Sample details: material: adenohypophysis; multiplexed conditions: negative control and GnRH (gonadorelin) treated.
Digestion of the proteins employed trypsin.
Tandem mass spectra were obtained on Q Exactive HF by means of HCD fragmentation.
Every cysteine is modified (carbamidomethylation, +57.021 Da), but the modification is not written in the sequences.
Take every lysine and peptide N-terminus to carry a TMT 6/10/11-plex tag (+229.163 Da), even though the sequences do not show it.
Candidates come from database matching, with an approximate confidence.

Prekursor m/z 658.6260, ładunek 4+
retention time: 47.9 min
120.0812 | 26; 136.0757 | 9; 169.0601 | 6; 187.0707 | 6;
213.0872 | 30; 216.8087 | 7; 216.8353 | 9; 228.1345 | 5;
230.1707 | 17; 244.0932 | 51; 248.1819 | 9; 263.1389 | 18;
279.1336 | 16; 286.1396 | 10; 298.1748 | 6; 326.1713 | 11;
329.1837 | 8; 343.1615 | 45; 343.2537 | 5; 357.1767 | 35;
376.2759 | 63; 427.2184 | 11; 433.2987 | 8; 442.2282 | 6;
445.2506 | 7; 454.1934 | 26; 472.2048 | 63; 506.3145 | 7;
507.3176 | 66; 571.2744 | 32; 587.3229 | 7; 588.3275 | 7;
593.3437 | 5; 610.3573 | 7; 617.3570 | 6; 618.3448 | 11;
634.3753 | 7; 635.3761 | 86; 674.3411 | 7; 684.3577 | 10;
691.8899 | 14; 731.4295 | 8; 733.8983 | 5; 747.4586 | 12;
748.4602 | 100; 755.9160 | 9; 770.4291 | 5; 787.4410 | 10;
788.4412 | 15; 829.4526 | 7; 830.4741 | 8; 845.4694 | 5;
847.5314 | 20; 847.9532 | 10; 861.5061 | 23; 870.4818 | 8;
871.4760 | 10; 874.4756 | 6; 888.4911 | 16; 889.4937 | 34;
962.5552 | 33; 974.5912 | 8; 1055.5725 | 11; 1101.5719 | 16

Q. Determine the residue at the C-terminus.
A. K = lysine.

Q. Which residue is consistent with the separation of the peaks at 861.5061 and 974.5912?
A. The gap is 113.0851, which matches leucine or isoleucine (L/I), residue mass 113.0841.

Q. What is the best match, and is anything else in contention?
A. IIFSGNLFQYQEDNKK
Match probability: 0.99

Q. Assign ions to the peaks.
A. 376.2759 is y1, 610.3573 is y6^2+, 691.8899 is y7^2+, 755.9160 is y8^2+, 829.4526 is y9^2+, 343.2537 is b1, 747.4586 is b5, 861.5061 is b6, 974.5912 is b7, 120.0812 is imm(F), 136.0757 is imm(Y), 230.1707 is cleaved tag

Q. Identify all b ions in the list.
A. b1, b5, b6 and b7.

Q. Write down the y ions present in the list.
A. y1, y6, y7, y8 and y9.